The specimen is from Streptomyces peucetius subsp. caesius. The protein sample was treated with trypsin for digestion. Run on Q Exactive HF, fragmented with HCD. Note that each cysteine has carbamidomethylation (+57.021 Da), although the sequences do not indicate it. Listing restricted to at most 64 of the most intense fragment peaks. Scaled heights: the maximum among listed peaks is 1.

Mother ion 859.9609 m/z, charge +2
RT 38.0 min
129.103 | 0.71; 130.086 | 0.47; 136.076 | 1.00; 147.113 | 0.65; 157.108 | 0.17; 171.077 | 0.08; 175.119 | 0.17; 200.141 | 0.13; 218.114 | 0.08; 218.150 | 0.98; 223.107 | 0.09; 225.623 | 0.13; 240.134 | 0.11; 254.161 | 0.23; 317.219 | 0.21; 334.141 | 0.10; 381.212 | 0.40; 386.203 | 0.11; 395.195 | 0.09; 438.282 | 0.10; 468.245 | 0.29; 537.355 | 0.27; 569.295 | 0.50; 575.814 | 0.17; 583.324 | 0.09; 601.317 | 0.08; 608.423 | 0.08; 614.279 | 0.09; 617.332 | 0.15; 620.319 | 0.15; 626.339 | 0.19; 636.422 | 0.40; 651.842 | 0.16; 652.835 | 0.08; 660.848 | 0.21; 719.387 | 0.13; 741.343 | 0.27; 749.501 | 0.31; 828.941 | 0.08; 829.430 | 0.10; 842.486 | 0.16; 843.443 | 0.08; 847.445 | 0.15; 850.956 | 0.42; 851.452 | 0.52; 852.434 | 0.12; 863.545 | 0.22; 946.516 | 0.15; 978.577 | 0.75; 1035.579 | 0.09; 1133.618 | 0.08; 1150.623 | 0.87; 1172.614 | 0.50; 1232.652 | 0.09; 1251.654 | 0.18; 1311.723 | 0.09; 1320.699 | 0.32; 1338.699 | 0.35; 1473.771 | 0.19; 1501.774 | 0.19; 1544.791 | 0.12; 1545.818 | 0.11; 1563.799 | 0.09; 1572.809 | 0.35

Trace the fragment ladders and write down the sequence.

Converting the precursor at m/z 859.9609 (2+) to neutral mass gives 1717.907 Da.

y fragments, read from the C-terminus, starting with one water and one proton (19.018):
y1 147.113: +128.095 = K
y2 218.150: +71.037 = A
y3 381.212: +163.062 = Y
y4 468.245: +87.033 = S
y5 569.295: +101.050 = T
y7 741.343: +172.048 = maybe D + G; order not shown
What is left from the last y ion to MH+: 977.57 = residues left unassigned

Beginning at a proton (1.007), read the b ions from the N-terminus:
b2 254.161: +253.154 = maybe P + R; order not shown
b4 438.282: +184.121 = maybe A + L/I; order not shown
b5 537.355: +99.073 = V
b6 636.422: +99.067 = V
b7 749.501: +113.079 = L/I
b8 863.545: +114.044 = N
b9 978.577: +115.032 = D
b10 1035.579: +57.002 = G
b11 1150.623: +115.044 = D
b12 1251.654: +101.031 = T
b13 1338.699: +87.045 = S
b14 1501.774: +163.075 = Y
b15 1572.809: +71.035 = A
Final b -> MH+ less water: 128.09 = K

These steps get as far as [253.154][184.121]VVLNDGDTSYAK, leaving the gaps open. L is written for L/I.

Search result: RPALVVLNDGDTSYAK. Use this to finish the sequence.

253.154 Da is RP, whose residues add up to 253.154.
184.121 Da is AL, whose residues add up to 184.121.
The whole peptide comes to 1717.900 Da, against 1717.907 measured.

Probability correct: 99%
Ion assignments: {"imm. Y": 136.076, "y2+": 218.150, "b11+": 1150.623, "b9+": 978.577, "y1-H2O+": 129.103, "y1+": 147.113, "prec-NH3++": 851.452, "y5+": 569.295, "y1-NH3+": 130.086, "prec-H2O++": 850.956, "b6+": 636.422, "y3+": 381.212, "b13+": 1338.699, "b15+": 1572.809, "b13-H2O+": 1320.699, "b7+": 749.501, "y4+": 468.245, "b5+": 537.355, "y7+": 741.343, "b2+": 254.161, "b8+": 863.545, "b13-H2O++": 660.848, "a14+": 1473.771, "b12++": 626.339, "b14+": 1501.774, "b12+": 1251.654, "b11++": 575.814, "b12-H2O++": 617.332, "y2-H2O+": 200.141, "y15-H2O+": 1544.791, "b4+": 438.282, "b10+": 1035.579, "a6+": 608.423}